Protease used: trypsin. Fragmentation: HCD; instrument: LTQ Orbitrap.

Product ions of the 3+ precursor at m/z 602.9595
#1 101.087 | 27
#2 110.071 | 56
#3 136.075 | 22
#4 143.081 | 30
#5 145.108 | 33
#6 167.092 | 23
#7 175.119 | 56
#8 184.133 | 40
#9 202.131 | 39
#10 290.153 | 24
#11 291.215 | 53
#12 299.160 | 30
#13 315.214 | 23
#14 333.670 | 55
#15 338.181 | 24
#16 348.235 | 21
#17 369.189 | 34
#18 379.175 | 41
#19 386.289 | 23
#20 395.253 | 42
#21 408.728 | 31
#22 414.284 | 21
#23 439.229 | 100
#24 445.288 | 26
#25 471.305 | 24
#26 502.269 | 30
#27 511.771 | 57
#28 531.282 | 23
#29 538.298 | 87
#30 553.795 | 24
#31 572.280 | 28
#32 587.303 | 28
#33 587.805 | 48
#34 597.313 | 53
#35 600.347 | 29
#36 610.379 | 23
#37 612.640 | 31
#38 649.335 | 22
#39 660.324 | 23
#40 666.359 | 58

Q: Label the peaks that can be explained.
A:
175.119: y1+ +R
338.181: y2+ +Y
439.229: y3+ +T
538.298: y4+ +V
666.359: y5+ +Q
395.253: b2+ +(+144.10)-IH
597.313: b4+ +SD
299.160: b4++
379.175: b5++ +C(+57.02)
649.335: y5-NH3+
290.153: b4-H2O++
143.081: internal-AA
110.071: imm(H)
136.075: imm(Y)
145.108: tag ion

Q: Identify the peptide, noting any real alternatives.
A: (+144.10)-IHSDC(+57.02)AANQQVTYR (99%)

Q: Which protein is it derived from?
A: Desmoglein-1 (DSG1, Q02413), residues 73 to 86.

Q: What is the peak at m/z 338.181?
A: It is y2+ at m/z 338.181: the last 2 residues (YR), charge 1+.